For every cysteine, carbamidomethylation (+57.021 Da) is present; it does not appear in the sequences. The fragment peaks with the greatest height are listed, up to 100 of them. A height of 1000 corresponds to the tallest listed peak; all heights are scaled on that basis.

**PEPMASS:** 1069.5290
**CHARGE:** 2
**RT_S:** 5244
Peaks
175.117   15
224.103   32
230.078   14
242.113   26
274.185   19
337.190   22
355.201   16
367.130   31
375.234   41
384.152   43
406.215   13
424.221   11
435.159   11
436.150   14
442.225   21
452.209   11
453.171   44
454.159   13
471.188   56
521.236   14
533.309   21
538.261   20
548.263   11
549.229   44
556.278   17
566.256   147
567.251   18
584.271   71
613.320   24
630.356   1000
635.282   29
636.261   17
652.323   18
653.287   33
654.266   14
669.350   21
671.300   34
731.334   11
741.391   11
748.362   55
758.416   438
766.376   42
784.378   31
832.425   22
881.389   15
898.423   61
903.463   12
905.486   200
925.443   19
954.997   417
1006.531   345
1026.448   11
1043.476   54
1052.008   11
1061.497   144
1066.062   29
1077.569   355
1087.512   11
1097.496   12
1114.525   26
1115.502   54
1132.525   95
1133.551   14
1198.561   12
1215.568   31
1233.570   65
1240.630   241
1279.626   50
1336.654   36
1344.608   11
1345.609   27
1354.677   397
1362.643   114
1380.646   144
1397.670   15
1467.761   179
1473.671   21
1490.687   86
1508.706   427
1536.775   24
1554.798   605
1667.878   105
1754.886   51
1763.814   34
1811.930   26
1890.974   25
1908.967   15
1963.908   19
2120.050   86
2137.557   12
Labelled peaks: y6 at 630.356, y14 at 1554.798, y7 at 758.416, b14 at 1508.706, y18²⁺ at 954.997, y12 at 1354.677, y10 at 1077.569, y9 at 1006.531, y11 at 1240.630, y8 at 905.486, y13 at 1467.761, b6-H2O at 566.256, b13 at 1380.646, b10 at 1061.497, b13-H2O at 1362.643, y15 at 1667.878, b11 at 1132.525, b14-H2O at 1490.687, b6 at 584.271, b12 at 1233.570, b9 at 898.423, b5 at 471.188, b10-H2O at 1043.476, b11-NH3 at 1115.502, y16 at 1754.886, b5-H2O at 453.171, b4 at 384.152, b8-H2O at 766.376, y3 at 375.234, y12-H2O at 1336.654, b17 at 1763.814, b7 at 671.300, b7-H2O at 653.287, internal PGS-H2O at 224.103, b12-H2O at 1215.568, b8 at 784.378, b4-NH3 at 367.130, b11-H2O at 1114.525, y17 at 1811.930, internal PGS at 242.113, y18-H2O at 1890.974, y6-NH3 at 613.320, y14-H2O at 1536.775, y5 at 533.309, y2 at 274.185, b6-NH3 at 567.251, b9-NH3 at 881.389, y18 at 1908.967, y1 at 175.117, b2 at 230.078, b7-NH3 at 654.266, b5-NH3 at 454.159, y7-NH3 at 741.391
Peptide: DNPGSISLNYATFQPGTTVR 0.99
Mods: none
Formula: C93H144N26O32
Theoretical neutral mass: 2137.0440 Da
Precursor mass error: -0.3 ppm
Explained intensity: 90%
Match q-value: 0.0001
Precursor neutral mass: 2137.043 Da
Stretches of unproven order: D1-N2, G16-T17

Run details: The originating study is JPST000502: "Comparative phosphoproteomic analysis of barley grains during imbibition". Sample conditions: organism: Hordeum vulgare; strain: Golden Promise; material: embryo; extract: phosphopeptide enrichment (HAMMOC, titania). The proteins were cleaved with trypsin. Instrument: TripleTOF 5600.